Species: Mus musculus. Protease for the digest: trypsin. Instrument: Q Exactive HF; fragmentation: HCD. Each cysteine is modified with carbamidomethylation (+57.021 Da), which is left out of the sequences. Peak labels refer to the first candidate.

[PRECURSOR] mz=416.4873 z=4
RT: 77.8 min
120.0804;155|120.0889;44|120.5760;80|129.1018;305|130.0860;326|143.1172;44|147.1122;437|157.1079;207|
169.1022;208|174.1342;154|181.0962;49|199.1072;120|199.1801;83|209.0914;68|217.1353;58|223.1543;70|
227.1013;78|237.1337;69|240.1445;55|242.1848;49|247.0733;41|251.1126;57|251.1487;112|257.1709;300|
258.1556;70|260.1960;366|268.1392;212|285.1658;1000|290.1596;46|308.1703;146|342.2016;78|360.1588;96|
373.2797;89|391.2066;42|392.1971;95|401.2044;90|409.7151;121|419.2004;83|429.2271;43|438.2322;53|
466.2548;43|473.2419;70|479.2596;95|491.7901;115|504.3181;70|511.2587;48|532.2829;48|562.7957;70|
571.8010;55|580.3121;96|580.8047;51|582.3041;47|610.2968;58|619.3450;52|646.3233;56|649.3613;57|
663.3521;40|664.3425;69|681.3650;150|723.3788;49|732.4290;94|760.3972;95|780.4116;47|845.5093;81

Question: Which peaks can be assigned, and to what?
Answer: 285.1658 [b2], 147.1122 [y1], 260.1960 [y2], 130.0860 [y1-NH3], 129.1018 [y1-H2O], 257.1709 [a2], 268.1392 [b2-NH3], 681.3650 [b6], 308.1703 [int. AVH], 409.7151 [b7 2+], 199.1072 [int. PE-CO], 491.7901 [y8 2+], 251.1487 [int. HL], 360.1588 [int. LDM], 580.3121 [b10 2+], 479.2596 [int. HLLD], 732.4290 [y6], 401.2044 [b7-NH3 2+], 373.2797 [y3], 845.5093 [y7], 227.1013 [int. PE], 342.2016 [int. LLD], 473.2419 [int. LLDM], 504.3181 [y4], 223.1543 [int. HL-CO], 664.3425 [b6-NH3], 237.1337 [int. VH], 209.0914 [int. PE-H2O], 571.8010 [b10-NH3 2+], 619.3450 [y5], 242.1848 [y2-H2O], 511.2587 [b4], 466.2548 [b8 2+], 247.0733 [int. DM], 663.3521 [b6-H2O]

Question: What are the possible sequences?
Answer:
#1 RQPEAVHLLDMILK [99%]

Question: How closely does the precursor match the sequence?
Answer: Calc. m/z 416.4895, error -5.2 ppm.

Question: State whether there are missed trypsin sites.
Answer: Count: 1. Location: after R1.

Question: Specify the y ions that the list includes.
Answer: y1, y2, y3, y4, y5, y6, y7 and y8.